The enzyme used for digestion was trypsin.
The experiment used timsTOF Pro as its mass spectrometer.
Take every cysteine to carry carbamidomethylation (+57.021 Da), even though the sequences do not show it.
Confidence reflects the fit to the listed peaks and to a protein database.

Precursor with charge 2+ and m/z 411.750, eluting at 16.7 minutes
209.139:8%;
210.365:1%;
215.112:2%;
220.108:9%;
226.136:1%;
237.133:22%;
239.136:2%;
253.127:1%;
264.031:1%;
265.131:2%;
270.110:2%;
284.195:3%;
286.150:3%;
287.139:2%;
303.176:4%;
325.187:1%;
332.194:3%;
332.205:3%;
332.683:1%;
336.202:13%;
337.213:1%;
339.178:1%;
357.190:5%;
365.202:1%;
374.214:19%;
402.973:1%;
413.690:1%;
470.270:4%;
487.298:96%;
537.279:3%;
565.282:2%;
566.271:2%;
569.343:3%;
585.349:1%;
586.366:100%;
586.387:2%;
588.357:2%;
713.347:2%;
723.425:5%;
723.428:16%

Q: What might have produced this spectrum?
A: VHVLAAGR (0.99)

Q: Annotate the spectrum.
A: 303.176 -> y3; 374.214 -> y4; 487.298 -> y5; 586.366 -> y6; 723.425 -> y7; 237.133 -> b2; 336.202 -> b3; 215.112 -> y2-NH3; 286.150 -> y3-NH3; 357.190 -> y4-NH3; 470.270 -> y5-NH3; 569.343 -> y6-NH3; 209.139 -> a2; 284.195 -> int(VLA)